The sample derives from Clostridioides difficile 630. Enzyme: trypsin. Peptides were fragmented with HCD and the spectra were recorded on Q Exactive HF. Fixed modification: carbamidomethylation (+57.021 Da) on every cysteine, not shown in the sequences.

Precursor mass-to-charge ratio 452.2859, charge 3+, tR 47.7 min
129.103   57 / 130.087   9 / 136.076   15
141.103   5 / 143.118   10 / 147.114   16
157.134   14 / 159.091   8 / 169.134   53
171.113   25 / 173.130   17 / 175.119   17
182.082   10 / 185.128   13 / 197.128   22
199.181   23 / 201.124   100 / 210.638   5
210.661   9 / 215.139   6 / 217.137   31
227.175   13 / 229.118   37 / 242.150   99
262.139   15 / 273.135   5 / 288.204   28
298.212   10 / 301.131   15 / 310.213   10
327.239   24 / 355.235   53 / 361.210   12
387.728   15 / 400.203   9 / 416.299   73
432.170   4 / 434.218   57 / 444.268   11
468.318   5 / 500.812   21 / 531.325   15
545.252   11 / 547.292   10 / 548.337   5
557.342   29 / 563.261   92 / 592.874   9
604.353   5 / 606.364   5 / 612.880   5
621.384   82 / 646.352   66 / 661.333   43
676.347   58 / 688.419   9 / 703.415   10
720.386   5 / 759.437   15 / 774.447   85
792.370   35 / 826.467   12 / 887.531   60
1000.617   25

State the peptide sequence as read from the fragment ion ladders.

The precursor ion at m/z 452.2859 carries charge 3+, so its neutral mass is 1353.836 Da.

y series from the C-terminal end, starting value H2O + H+ (19.018):
y1 147.114: +128.096 = K
y3 416.299: +269.185 = a gap that fits L/I + R (order open)
y4 531.325: +115.026 = D
y5 646.352: +115.027 = D
y6 774.447: +128.095 = K
y7 887.531: +113.084 = L/I
y8 1000.617: +113.086 = L/I
From the last y ion to the whole peptide (MH+): 354.23 = a gap (residues unknown)

b series, read from the N-terminus, starting from a proton (1.007):
b2 171.113: +170.106 = a gap that fits A + V, or G + L/I (order open)
b3 242.150: +71.037 = A
b4 355.235: +113.085 = L/I
b5 468.318: +113.083 = L/I

Partial sequence: [gap 170.106]ALLLKDD[gap 269.185]K. Mass does not tell L from I, so L stands for either.

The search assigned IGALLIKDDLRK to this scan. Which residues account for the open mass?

IG accounts for the 170.106 gap (calc. 170.106).
LR accounts for the 269.185 gap (calc. 269.185).
Its calculated mass is 1353.834 Da, and the precursor gives 1353.836.

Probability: 99%
Peaks accounted for:
129.103	y1-H2O
130.087	y1-NH3
143.118	a2
147.114	y1
157.134	int AL-CO
171.113	b2
185.128	int AL
199.181	int LL-CO
201.124	int DL-CO
227.175	int LL
229.118	int DL
242.150	b3
298.212	int ALL
327.239	a4
355.235	b4
387.728	y6++
416.299	y3
444.268	y7++
468.318	b5
500.812	y8++
531.325	y4
592.874	y10++
621.384	y11++
646.352	y5
774.447	y6
887.531	y7
1000.617	y8